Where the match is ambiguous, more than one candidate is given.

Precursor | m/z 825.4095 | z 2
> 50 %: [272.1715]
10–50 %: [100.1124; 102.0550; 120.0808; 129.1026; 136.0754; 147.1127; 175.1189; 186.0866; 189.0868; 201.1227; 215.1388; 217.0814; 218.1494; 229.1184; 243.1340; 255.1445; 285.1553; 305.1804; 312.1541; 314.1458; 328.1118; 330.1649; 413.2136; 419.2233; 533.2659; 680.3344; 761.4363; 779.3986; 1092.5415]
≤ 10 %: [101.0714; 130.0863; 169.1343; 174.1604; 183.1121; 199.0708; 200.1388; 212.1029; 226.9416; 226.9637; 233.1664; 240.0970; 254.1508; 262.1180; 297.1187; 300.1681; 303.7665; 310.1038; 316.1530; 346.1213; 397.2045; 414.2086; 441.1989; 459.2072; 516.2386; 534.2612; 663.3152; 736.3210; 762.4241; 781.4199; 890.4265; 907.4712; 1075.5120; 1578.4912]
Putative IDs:
#1 IESEVGQQVFNNSAK [confident, 99%]
PTMs: none | Calculated mass: 1648.8057 Da | Intensity explained: 63% | Cleavages seen: 11 of 14 | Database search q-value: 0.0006 | Taxon: Drosophila melanogaster
Assignments:
243.1340: b2
215.1388: a2
680.3344: y6
217.0814: int. ES
129.1026: y1-H2O
533.2659: y5
1092.5415: y10
147.1127: y1
779.3986: y7
314.1458: int. GQQ
305.1804: y3
419.2233: y4
201.1227: y2-NH3
312.1541: b3-H2O
120.0808: immonium F
328.1118: int. ESE-H2O
102.0550: immonium E
218.1494: y2
413.2136: int. VGQQ
189.0868: int. ES-CO
229.1184: int. EV
186.0866: int. GQ
285.1553: int. VGQ
330.1649: b3
101.0714: immonium Q
199.0708: int. ES-H2O
441.1989: b4-H2O
130.0863: y1-NH3
890.4265: y8-NH3
1075.5120: y10-NH3
200.1388: y2-H2O
459.2072: b4
346.1213: int. ESE
516.2386: y5-NH3
262.1180: int. FN

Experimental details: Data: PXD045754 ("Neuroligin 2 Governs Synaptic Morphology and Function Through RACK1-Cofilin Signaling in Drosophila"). The sample was taken from Drosophila melanogaster. The study asks how Drosophila Neuroligin 2 (DNlg2) controls F-actin assembly at the neuromuscular junction. Mass spectrometry was used to find DNlg2-interacting proteins. One experiment used GFP-Trap pull-down of EGFP-tagged DNlg2 against a GFP-only control. The other used GST pull-downs of the extracellular and intracellular DNlg2 fragments incubated with adult fly head lysate. Experimental condition: extract: affinity pull-down. The protein sample was treated with trypsin for digestion. Acquisition: HCD on Q Exactive.